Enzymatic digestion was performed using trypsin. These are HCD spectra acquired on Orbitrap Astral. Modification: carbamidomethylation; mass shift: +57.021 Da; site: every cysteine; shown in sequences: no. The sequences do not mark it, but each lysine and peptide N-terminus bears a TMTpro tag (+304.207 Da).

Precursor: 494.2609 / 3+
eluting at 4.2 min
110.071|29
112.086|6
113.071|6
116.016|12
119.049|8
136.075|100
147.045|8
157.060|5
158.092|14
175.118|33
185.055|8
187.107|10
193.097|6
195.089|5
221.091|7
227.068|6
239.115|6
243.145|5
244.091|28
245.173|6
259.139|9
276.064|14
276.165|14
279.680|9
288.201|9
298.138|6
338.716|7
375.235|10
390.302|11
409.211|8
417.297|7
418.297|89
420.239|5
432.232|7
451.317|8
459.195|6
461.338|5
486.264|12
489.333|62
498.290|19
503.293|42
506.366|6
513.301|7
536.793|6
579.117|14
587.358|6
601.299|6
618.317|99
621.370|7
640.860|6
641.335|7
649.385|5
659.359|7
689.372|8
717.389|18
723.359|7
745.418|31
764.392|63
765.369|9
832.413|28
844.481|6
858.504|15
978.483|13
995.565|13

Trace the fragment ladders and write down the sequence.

The precursor is at m/z 494.2609, its charge is 3+, and its neutral mass is 1479.761 Da.

Starting from water plus a proton (19.018), the y series reads from the C-terminus:
y1 175.118: +156.100 = R
y2 276.165: +101.047 = T
y3 375.235: +99.070 = V
y4 503.293: +128.058 = Q
y5 618.317: +115.024 = D
y6 717.389: +99.072 = V
y7 832.413: +115.024 = D
Difference between MH+ and the last y ion: 648.36 = unidentified residues

The b-ion series, read from the N-terminus, with a start of 1.007 (one proton):
b1 418.297: +417.290 = L/I with the terminal +304.21
b2 489.333: +71.036 = A
b4 764.392: +275.059 = maybe C(+57.02) + D; order not shown
b6 978.483: +214.091 = maybe D + V; order not shown

The complement of y 832.413 lies 160.03 from b 489.333: C(+57.02)

Calculated mass 1479.768 Da; matched peptide LACDVDQVTR. Caveat: nothing in these steps tells L from I.

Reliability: very strong, 99%
Peaks accounted for: y1 (175.12) | y2 (276.17) | y3 (375.24) | y4 (503.29) | y5 (618.32) | y6 (717.39) | y7 (832.41) | b1 (418.30) | b2 (489.33) | b4 (764.39) | b6 (978.48) | y1-NH3 (158.09) | y2-NH3 (259.14) | y4-NH3 (486.26) | y4-H2O++ (243.15) | y5-NH3 (601.30) | a1 (390.30) | a2 (461.34) | a3 (621.37) | int. DQ (244.09) | int. CD (276.06) | Imm-R-NH3 (112.09)